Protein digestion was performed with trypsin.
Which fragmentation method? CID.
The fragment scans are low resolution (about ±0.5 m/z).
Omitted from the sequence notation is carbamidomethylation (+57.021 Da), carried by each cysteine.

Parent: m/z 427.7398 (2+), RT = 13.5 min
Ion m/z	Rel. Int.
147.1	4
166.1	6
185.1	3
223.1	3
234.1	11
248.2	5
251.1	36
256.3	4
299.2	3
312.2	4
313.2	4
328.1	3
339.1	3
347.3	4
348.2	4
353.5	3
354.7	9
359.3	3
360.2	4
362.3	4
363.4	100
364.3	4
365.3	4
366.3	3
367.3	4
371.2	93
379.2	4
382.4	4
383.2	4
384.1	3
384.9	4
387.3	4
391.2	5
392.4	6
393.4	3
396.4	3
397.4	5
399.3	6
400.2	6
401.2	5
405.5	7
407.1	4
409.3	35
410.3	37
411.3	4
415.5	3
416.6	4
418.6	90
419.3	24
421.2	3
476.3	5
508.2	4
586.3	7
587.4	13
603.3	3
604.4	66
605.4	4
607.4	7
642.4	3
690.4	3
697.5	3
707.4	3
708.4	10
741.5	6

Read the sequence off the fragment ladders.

The precursor has m/z 427.7398 and charge 2+, which gives a neutral mass of 853.465 Da.

y ladder (C-terminus first), start = water + proton (19.018):
y1 147.1: +128.1 = K/Q
y2 248.2: +101.1 = T
y3 347.3: +99.1 = V
y4 476.3: +129.0 = E
y5 604.4: +128.1 = K/Q
y6 741.5: +137.1 = H
What is left from the last y ion to MH+: 113.0 = L/I

b series from the N-terminal end, starting value H+ (1.007):
b2 251.1: +250.1 = a gap, perhaps H + L/I, or S + Y
b3 379.2: +128.1 = K/Q
b4 508.2: +129.0 = E
b5 607.4: +99.2 = V
b6 708.4: +101.0 = T
From the final b ion to the whole peptide (MH+ minus water): 128.1 = K/Q

It matches IHQEVTK, which is 853.466 Da by calculation. These steps cannot tell L from I or K from Q.

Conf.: confident, 99%
Marked peaks:
m/z 147.1: y1
m/z 234.1: b2-NH3
m/z 248.2: y2
m/z 251.1: b2
m/z 347.3: y3
m/z 354.7: b6²⁺
m/z 371.2: y6²⁺
m/z 379.2: b3
m/z 418.6: precursor-H2O²⁺
m/z 476.3: y4
m/z 508.2: b4
m/z 586.3: y5-H2O
m/z 587.4: y5-NH3
m/z 604.4: y5
m/z 605.4: y5 isotope
m/z 607.4: b5
m/z 690.4: b6-H2O
m/z 708.4: b6
m/z 741.5: y6